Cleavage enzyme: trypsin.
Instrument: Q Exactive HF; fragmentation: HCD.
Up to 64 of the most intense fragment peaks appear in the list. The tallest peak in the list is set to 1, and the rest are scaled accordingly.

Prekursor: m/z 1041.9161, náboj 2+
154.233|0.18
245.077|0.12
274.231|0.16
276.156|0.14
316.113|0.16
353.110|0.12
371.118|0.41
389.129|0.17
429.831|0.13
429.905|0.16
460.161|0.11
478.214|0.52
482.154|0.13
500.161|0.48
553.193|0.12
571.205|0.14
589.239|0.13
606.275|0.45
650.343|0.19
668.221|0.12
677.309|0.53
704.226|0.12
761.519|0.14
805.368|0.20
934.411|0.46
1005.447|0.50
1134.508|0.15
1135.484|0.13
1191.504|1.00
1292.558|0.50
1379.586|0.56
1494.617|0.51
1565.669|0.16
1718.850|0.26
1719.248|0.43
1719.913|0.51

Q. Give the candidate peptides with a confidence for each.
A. EGSDEADSTGEAEQAQSDEK
ID confidence: 99%

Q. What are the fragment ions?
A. {"245.077": "internal DE", "276.156": "y2", "316.113": "internal DEA", "371.118": "b4-H2O", "389.129": "b4", "478.214": "y4", "500.161": "b5-H2O", "571.205": "b6-H2O", "589.239": "y5-NH3", "606.275": "y5", "677.309": "y6", "805.368": "y7", "934.411": "y8", "1005.447": "y9", "1191.504": "y11", "1292.558": "y12", "1379.586": "y13", "1494.617": "y14", "1565.669": "y15"}